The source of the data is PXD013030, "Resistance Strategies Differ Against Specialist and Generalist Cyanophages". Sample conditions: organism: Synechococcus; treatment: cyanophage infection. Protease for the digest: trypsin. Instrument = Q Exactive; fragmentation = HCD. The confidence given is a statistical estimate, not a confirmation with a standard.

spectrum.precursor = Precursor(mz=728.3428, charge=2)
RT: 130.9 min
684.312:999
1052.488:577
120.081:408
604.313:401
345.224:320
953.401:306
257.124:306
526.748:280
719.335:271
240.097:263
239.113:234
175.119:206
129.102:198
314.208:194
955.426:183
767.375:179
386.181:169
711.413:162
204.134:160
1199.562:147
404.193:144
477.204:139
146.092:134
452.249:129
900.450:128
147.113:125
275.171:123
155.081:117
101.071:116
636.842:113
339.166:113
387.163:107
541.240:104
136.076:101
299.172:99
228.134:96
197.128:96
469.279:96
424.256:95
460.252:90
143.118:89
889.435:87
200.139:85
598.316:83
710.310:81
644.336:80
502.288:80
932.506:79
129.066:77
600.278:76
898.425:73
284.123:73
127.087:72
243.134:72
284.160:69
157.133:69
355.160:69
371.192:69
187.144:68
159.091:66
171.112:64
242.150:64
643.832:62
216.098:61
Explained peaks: 147.113 y1, 204.134 y2, 275.171 y3, 604.313 y6, 767.375 y7, 1052.488 y10, 526.748 y10(2+), 1199.562 y11, 600.278 y11(2+), 257.124 b2, 404.193 b3, 129.102 y1-H2O, 239.113 b2-H2O, 240.097 b2-NH3, 386.181 b3-H2O, 387.163 b3-NH3, 541.240 b5-NH3, 101.071 a1, 719.335 p-H2O(2+), 127.087 int(PG-CO), 129.066 int(AG), 155.081 int(PG), 120.081 F immonium, 136.076 Y immonium
Rank 1: QQFPGMYPTMAGK (99%)
Chemical formula: C65H98N16O18S2
Monoisotopic mass: 1454.6686 Da
Mass error: +1.7 ppm
Backbone bonds with an ion: 7 of 12
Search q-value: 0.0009
Measured neutral mass: 1454.671 Da
Termini: one end was not made by the enzyme
Order not shown by the fragments: P4-M6, P8-M10